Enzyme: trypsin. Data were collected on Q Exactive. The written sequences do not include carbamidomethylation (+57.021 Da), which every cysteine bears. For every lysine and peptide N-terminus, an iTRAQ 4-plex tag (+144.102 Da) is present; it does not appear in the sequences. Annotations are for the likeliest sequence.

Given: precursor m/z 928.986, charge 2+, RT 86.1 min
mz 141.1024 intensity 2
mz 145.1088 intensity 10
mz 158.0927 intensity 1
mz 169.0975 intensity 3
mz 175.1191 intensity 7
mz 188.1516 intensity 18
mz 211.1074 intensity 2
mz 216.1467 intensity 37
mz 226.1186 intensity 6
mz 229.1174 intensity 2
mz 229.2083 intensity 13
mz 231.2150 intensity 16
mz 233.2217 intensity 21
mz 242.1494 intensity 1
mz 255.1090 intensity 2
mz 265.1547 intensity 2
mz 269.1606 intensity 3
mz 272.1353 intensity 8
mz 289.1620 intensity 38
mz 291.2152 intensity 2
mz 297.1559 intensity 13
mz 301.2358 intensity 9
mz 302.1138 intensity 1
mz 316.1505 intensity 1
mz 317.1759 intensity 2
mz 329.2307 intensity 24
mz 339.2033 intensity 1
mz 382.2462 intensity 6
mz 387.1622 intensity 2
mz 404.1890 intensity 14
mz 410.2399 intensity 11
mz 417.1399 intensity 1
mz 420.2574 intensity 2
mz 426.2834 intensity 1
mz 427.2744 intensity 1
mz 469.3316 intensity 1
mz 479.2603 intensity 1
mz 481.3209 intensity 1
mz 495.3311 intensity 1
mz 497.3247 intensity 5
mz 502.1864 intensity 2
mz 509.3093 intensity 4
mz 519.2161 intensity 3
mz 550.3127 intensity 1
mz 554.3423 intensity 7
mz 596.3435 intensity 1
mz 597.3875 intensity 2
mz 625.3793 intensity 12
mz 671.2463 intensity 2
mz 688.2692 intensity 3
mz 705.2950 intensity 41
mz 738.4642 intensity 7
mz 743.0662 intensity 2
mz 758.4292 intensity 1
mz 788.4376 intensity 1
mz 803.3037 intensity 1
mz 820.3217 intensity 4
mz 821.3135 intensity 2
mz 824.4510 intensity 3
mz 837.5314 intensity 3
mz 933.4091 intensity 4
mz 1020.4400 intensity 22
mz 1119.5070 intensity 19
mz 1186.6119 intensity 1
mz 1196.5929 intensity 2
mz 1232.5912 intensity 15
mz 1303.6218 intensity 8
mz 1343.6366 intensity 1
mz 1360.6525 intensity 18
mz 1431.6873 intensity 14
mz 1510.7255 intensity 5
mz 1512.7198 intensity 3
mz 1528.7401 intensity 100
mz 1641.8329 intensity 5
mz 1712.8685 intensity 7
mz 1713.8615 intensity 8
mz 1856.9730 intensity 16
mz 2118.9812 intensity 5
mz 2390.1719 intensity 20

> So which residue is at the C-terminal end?
Arginine (R).

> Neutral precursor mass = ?
M = (m/z − 1.00728) × 2 = 1855.957 Da.

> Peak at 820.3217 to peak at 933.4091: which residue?
The peaks are 113.0874 apart, matching leucine or isoleucine (L/I) with residue mass 113.0841.

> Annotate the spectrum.
141.1024	int PA-CO
145.1088	cleaved tag
158.0927	y1-NH3
169.0975	int PA
175.1191	y1
188.1516	a1
216.1467	b1
226.1186	int PAG
229.1174	int LD
242.1494	int GAL
272.1353	y2-NH3
289.1620	y2
297.1559	int PAGA
301.2358	a2
302.1138	int DW
316.1505	int SLD
329.2307	b2
339.2033	int LPAG
387.1622	y3-NH3
404.1890	y3
410.2399	int PAGAL
417.1399	int DWD
426.2834	b3
497.3247	b4
502.1864	y4-NH3
509.3093	int PAGALV
519.2161	y4
554.3423	b5
597.3875	a6
625.3793	b6
688.2692	y5-NH3
705.2950	y5
738.4642	b7
803.3037	y6-NH3
820.3217	y6
837.5314	b8
933.4091	y7
1020.4400	y8
1119.5070	y9
1232.5912	y10
1303.6218	y11
1360.6525	y12
1431.6873	y13
1510.7255	y14-H2O
1528.7401	y14
1641.8329	y15
1856.9730	precursor

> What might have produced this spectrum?
ALPAGALVSLDWDDNR 99%

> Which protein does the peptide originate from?
Beta sliding clamp (dnaN, A0A1D3GQN8), residues 81 to 96; it is shared, with other genes numbering 1.